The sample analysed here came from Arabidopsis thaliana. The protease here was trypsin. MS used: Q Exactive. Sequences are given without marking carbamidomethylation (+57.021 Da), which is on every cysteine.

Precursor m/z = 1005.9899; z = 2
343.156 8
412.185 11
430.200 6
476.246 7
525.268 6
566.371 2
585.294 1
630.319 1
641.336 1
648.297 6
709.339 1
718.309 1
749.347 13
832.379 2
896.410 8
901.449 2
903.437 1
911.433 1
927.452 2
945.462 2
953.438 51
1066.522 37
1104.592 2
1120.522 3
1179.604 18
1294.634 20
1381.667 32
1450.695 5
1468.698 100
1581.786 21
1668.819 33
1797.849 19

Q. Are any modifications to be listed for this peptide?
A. None to report.

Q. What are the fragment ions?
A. 412.185 is b(4)-18, 430.200 is b(4), 476.246 is y(4), 525.268 is b(5)-18, 630.319 is b(6), 648.297 is y(6), 749.347 is y(7), 832.379 is b(8), 896.410 is y(8), 927.452 is b(9)-18, 945.462 is b(9), 953.438 is y(9), 1066.522 is y(10), 1179.604 is y(11), 1294.634 is y(12), 1381.667 is y(13), 1450.695 is y(14)-18, 1468.698 is y(14), 1581.786 is y(15), 1668.819 is y(16), 1797.849 is y(17)

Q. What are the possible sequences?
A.
  NVESISSDILGFTGDEATR, 99%

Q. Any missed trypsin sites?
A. The peptide contains none.

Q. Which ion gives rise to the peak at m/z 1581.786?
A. The peak at m/z 1581.786 is assigned to y(15), which represents the last 15 residues (ISSDILGFTGDEATR), charge 1+.